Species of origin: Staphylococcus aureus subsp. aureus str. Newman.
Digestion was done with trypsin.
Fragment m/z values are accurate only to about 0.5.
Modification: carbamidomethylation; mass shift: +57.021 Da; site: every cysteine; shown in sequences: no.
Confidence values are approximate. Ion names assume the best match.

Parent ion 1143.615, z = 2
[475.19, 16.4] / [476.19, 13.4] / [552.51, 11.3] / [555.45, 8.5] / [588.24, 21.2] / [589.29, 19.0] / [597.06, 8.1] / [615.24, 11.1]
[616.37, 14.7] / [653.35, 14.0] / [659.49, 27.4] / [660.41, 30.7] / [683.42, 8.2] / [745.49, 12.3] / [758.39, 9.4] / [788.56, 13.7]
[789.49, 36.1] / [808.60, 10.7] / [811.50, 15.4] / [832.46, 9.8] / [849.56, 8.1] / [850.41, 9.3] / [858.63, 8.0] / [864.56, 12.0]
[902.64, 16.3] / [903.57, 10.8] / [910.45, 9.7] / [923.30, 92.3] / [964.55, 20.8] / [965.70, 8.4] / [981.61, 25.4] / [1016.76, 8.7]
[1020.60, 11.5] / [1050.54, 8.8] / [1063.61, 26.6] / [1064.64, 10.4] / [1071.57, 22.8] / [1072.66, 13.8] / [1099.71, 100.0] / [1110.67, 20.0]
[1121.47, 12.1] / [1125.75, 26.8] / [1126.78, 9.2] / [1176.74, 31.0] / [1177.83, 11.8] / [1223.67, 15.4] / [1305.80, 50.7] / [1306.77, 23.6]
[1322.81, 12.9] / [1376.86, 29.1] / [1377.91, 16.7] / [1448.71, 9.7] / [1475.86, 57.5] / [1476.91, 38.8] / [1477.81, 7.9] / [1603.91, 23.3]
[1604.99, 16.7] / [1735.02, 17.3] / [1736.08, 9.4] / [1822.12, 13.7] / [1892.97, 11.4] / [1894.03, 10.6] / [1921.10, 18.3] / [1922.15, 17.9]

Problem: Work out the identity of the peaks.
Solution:
y5	552.51
y7	811.50
y8	910.45
y9	981.61
y10	1110.67
y11	1223.67
y12	1322.81
y17++	923.30
b6	555.45
b9	849.56
b10	964.55
b11	1063.61
b12	1176.74
b13	1305.80
b14	1376.86
b15	1475.86
b17	1735.02
b18	1822.12
b19	1921.10
b9-NH3	832.46
y6 or b8	683.42
y14 or b16	1603.91
b10 iso1	965.70
b11 iso1	1064.64
b12 iso1	1177.83
b13 iso1	1306.77
b14 iso1	1377.91
b15 iso1	1476.91
b17 iso1	1736.08
b19 iso1	1922.15

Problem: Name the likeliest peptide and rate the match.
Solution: AAAIDLAGR[Label:13C(6)15N(4)]DVLEAVQMSVNPK[Label:13C(6)15N(2)] (very high)

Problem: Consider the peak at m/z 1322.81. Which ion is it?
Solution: The identity of the m/z 1322.81 peak is y12: the last 12 residues (VLEAVQMSVNPK), charge 1+.

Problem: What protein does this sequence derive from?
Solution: Flotillin-like protein FloA (floA, A6QHB6), residues 108 to 129.